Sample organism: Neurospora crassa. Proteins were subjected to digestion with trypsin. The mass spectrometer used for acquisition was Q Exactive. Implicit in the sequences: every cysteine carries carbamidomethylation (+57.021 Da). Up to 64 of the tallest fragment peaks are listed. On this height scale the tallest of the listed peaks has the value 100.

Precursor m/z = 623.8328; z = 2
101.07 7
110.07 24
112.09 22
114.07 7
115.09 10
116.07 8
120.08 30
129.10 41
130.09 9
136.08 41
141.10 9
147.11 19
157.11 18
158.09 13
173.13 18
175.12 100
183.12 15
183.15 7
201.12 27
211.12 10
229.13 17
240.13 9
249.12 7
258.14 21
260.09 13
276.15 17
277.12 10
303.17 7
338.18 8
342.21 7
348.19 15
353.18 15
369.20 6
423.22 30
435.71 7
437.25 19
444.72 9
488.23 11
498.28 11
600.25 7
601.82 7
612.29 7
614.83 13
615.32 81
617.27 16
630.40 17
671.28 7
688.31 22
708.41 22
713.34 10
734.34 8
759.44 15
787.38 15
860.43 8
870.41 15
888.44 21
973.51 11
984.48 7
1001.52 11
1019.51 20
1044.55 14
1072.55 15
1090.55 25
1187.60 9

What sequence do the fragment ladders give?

The precursor at m/z 623.8328, charge 2+, has a neutral mass of 1245.651 Da.

The y series goes from the C-terminus, and its starting value is water plus a proton (19.018):
y1 175.12: +156.10 = R
y 630.40: +455.28 = a stretch of undetermined residues
y 759.44: +129.04 = E
y 1019.51: +260.07 = a gap consistent with E + M
y 1090.55: +71.04 = A
MH+ minus the last y ion: 156.11 = R

We read the b series from the N-terminus, starting from a proton (1.007):
b 488.23: +487.22 = a stretch of undetermined residues
b 617.27: +129.04 = E
b 688.31: +71.04 = A
b 787.38: +99.07 = V
b 888.44: +101.06 = T
b 1001.52: +113.08 = L/I
b 1072.55: +71.03 = A
From the end of the b ladder to the whole peptide (MH+, less water): 156.10 = R

So far the sequence reads RA(260.07 Da)EAVTLAR, with masses in place of the unread parts. I and L are not distinguished.

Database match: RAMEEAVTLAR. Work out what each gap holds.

- ME: calculated 260.083, observed 260.07
Peptide mass: 1245.650 Da (calculated).

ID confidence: firm
Explained peaks: 175.12 is y_1+ +R, 630.40 is y_6+, 759.44 is y_7+ +E, 1019.51 is y_9+ +ME, 1090.55 is y_10+ +A, 488.23 is b_4+, 617.27 is b_5+ +E, 688.31 is b_6+ +A, 787.38 is b_7+ +V, 888.44 is b_8+ +T, 444.72 is b_8++, 1001.52 is b_9+ +L, 1072.55 is b_10+ +A, 157.11 is y_1-H2O+, 158.09 is y_1-NH3+, 229.13 is y_2-NH3+, 342.21 is y_3-NH3+, 211.12 is b_2-NH3+, 600.25 is b_5-NH3+, 671.28 is b_6-NH3+, 870.41 is b_8-H2O+, 435.71 is b_8-H2O++, 984.48 is b_9-NH3+, 860.43 is a_8+, 1044.55 is a_10+, 614.83 is precursor-H2O++, 615.32 is precursor-NH3++, 173.13 is int VT-CO, 201.12 is int VT, 112.09 is immonium R-NH3